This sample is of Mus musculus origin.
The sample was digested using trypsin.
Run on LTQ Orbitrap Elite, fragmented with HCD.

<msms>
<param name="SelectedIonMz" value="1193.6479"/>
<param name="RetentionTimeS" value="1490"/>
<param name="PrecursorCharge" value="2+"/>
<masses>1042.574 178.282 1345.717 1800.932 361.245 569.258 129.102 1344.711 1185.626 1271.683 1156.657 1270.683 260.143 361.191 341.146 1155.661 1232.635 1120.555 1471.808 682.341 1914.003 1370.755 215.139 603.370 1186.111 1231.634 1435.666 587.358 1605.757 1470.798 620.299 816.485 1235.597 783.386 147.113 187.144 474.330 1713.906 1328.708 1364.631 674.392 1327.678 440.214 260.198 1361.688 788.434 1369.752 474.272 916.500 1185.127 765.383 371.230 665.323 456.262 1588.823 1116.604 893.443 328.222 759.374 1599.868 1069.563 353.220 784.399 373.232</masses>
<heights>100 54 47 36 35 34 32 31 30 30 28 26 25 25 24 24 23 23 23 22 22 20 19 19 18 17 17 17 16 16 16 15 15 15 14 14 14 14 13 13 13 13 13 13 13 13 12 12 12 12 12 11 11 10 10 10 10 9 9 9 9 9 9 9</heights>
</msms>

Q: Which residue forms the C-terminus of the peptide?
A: Residue: lysine (K).

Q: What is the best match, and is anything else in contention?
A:
1. MKTILSNQTVDIPENVEITLK [high]

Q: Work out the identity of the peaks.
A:
147.113 → y1
260.198 → y2
361.245 → y3
474.330 → y4
603.370 → y5
816.485 → y7
1042.574 → y9
1155.661 → y10
1270.683 → y11
1369.752 → y12
1470.798 → y13
260.143 → b2
361.191 → b3
474.272 → b4
587.358 → b5
674.392 → b6
788.434 → b7
916.500 → b8
1116.604 → b10
1231.634 → b11
1344.711 → b12
129.102 → y1-18
456.262 → b4-18
1327.678 → b12-17
1185.127 → p-17^2
328.222 → internal TIL
341.146 → internal PEN
440.214 → internal PENV
569.258 → internal PENVE
682.341 → internal PENVEI
1156.657 → y10 M+1
1185.626 → p-17^2 M+1
1232.635 → b11 M+1
1271.683 → y11 M+1
1345.717 → b12 M+1
1370.755 → y12 M+1
1471.808 → y13 M+1

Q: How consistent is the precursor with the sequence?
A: That is an error of -0.5 ppm, since the calculated m/z is 1193.6485.

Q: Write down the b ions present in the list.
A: b2, b3, b4, b5, b6, b7, b8, b10, b11 and b12.

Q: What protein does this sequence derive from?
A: Large ribosomal subunit protein uL6 (Rpl9, P51410), residues 1 to 21 (other genes whose proteins hold it: 1).